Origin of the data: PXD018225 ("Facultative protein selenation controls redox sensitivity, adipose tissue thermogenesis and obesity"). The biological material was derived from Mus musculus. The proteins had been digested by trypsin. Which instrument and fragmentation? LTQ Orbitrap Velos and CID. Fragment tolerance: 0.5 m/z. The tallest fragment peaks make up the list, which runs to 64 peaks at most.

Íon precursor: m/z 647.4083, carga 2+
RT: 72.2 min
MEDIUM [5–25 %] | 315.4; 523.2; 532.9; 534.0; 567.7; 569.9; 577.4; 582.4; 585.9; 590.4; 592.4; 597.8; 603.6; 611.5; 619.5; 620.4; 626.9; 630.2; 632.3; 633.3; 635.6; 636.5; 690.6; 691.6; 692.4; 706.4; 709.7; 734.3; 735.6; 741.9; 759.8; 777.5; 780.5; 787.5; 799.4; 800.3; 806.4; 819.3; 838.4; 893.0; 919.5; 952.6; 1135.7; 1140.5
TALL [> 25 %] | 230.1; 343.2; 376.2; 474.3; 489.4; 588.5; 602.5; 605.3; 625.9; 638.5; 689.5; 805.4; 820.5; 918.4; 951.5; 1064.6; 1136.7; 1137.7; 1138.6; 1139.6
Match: (tmt)-LMMSLLK(tmt), firm
Modifications: a TMT 6/10/11-plex tag on the N-terminus and a TMT 6/10/11-plex tag on K7 | Formula: C53[13C]8H110N10[15N]2O13S2 | Calculated monoisotopic mass: 1292.7966 Da | Mass error: +4.2 ppm | Protein: Coiled-coil domain-containing protein 80 (Ccdc80, Q8R2G6) | Location: 166-172 | Observed mass: 1292.802 Da
Identified fragments: {"a1": 315.4, "b1": 343.2, "y1": 376.2, "b2": 474.3, "y2": 489.4, "a3": 577.4, "y3": 602.5, "y3 isotope": 603.6, "b3": 605.3, "prec-H2O++": 638.5, "y4": 689.5, "y4 isotope": 690.6, "b4": 692.4, "b5-H2O": 787.5, "b5": 805.4, "b5 isotope": 806.4, "y5": 820.5, "b6": 918.4, "b6 isotope": 919.5, "y6": 951.5, "y6 isotope": 952.6}